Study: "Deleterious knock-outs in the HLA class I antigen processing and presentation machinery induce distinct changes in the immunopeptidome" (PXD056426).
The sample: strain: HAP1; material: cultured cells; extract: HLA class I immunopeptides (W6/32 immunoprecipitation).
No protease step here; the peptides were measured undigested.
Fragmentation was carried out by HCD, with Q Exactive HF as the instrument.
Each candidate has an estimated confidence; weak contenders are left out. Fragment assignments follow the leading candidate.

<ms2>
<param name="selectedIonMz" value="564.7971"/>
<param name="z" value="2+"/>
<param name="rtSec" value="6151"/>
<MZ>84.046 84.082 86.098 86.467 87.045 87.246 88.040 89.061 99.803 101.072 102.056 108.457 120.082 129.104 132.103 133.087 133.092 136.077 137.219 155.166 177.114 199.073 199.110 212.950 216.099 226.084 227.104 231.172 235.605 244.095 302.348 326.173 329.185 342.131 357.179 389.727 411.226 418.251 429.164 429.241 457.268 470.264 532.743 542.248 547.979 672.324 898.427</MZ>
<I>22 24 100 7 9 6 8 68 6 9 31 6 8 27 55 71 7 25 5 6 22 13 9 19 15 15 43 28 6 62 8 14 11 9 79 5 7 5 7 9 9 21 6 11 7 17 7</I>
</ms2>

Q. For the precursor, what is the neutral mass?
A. From (m/z − 1.00728) × 2 we get 1127.580 Da.

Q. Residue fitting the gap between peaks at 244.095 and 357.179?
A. The residue mass of leucine or isoleucine (L/I) is 113.084, which matches the gap of 113.084.

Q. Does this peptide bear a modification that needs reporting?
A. Modifications to report: none.

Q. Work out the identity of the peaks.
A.
* 86.10 = imm. L/I
* 357.18 = b(3)
* 244.10 = b(2)
* 132.10 = y(1)
* 227.10 = int(PE)
* 102.06 = imm. E
* 231.17 = y(2)
* 84.05 = imm. E-H2O
* 470.26 = b(4)
* 672.32 = b(6)
* 216.10 = a(2)
* 226.08 = b(2)-H2O
* 326.17 = int(PEV)
* 329.19 = a(3)
* 429.24 = int(ILSD)
* 457.27 = y(4)
* 199.11 = int(PE-CO)
* 342.13 = int(DPE)
* 88.04 = imm. D
* 429.16 = int(SDPE)
* 898.43 = b(8)

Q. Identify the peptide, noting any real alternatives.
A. NEILSDPEVL
Conf.: 99%

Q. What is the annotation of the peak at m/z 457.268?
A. The peak at m/z 457.268 comes from y(4), that is, the last 4 residues (PEVL), charge 1+.

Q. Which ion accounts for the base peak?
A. m/z 86.098 is imm. L/I: the immonium ion of leucine or isoleucine.